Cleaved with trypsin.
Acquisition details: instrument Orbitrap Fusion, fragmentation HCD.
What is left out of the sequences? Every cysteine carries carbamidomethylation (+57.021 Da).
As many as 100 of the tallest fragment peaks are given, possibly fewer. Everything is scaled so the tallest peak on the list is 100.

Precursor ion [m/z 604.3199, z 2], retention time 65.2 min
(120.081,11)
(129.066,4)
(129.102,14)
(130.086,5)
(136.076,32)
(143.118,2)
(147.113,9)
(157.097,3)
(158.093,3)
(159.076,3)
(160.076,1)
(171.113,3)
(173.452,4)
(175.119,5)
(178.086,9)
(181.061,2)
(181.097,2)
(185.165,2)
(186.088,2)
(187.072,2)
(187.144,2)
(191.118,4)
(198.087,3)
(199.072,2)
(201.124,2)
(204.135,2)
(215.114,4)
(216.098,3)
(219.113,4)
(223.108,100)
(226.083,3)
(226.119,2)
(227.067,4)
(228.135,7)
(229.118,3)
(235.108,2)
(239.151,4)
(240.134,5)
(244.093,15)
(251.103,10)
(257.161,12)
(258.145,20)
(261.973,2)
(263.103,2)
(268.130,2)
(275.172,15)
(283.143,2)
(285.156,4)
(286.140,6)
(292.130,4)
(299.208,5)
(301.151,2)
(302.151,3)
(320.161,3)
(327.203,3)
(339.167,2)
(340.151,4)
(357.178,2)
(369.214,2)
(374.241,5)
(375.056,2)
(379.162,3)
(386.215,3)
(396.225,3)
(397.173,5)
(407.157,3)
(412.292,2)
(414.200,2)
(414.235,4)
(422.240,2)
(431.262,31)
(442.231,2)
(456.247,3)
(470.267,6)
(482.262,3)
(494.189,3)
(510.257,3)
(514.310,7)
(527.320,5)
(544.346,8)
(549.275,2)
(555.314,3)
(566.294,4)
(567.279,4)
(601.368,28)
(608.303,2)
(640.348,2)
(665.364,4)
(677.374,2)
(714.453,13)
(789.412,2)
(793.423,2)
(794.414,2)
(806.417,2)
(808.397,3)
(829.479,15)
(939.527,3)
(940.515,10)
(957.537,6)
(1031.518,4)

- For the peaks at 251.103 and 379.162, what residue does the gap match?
  Observed 128.059, residue mass 128.059, matched to glutamine (Q).

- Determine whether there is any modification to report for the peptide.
  No, none to report.

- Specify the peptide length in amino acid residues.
  11 residues.

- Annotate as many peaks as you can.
  y1+	147.11
y2+	275.17
y3+	374.24
y4+	431.26
y5+	544.35
y6+	601.37
y7+	714.45
y8+	829.48
y9+	957.54
b2+	251.10
b3+	379.16
b4+	494.19
y1-H2O+	129.10
y1-NH3+	130.09
y2-H2O+	257.16
y2-NH3+	258.15
y4-NH3+	414.24
y5-NH3+	527.32
y9-H2O+	939.53
y9-NH3+	940.52
y9-H2O++	470.27
a2+	223.11
int(LG-CO)	143.12
int(GV)	157.10
int(LG)	171.11
int(DL-CO)	201.12
int(QD-CO)	216.10
int(VQ)	228.14
int(DL)	229.12
int(QD)	244.09
int(GVQ)	285.16
int(DLG)	286.14
int(YQ)	292.13
int(GIGV)	327.20
int(QDL)	357.18
int(YQD)	407.16
int(QDLG)	414.20
immonium Y	136.08

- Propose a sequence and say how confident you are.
  SYQDLGIGVQK, confident

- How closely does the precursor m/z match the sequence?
  A theoretical m/z of 604.3195 puts the error at +0.7 ppm.

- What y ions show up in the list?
  y1, y2, y3, y4, y5, y6, y7, y8 and y9.

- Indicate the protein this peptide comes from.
  Bifunctional protein FolD (folD, Q8RDM4), residues 54 to 64.

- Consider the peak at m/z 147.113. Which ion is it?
  That's y1+ at m/z 147.113, in other words the last residue (K), charge 1+.